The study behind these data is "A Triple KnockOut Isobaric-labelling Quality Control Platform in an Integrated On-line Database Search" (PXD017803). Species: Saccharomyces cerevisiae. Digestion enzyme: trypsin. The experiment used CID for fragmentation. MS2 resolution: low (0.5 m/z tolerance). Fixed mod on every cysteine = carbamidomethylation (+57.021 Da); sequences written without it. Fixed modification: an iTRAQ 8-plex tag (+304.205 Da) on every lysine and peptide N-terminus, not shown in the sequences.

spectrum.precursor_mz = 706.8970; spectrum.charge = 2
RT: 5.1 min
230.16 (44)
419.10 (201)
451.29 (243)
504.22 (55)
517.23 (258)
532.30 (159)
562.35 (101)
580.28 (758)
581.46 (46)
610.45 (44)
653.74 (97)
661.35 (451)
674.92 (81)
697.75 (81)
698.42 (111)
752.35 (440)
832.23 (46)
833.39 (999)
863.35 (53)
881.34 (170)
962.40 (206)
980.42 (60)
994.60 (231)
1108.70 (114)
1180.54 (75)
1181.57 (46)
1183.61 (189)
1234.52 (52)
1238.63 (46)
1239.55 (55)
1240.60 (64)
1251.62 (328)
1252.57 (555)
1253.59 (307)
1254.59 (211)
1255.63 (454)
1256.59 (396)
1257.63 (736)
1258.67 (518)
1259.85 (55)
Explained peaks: 451.29: y1 +K; 580.28: y2 +E; 752.35: y4 +GD; 881.34: y5 +E; 994.60: y6 +L; 419.10: b1 +N; 532.30: b2 +L; 661.35: b3 +E; 833.39: b5 +GD; 962.40: b6 +E; 562.35: y2-H2O; 863.35: y5-H2O; 504.22: a2; 697.75: precursor-H2O++; 581.46: y2 iso1
Possible peptides:
#1 NLEGDEK: 99%
Formula: C46[13C]14H101N15[15N]2O21 | Error: +1.8 ppm | Backbone bonds with an ion: 5 of 6 | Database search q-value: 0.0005 | From protein: Bifunctional purine biosynthesis protein ADE16 (ADE16, P54113) | Protein positions: 81-87 | Taxon: Saccharomyces cerevisiae | Observed mass: 1411.779 Da | Order not shown by the fragments: G4-D5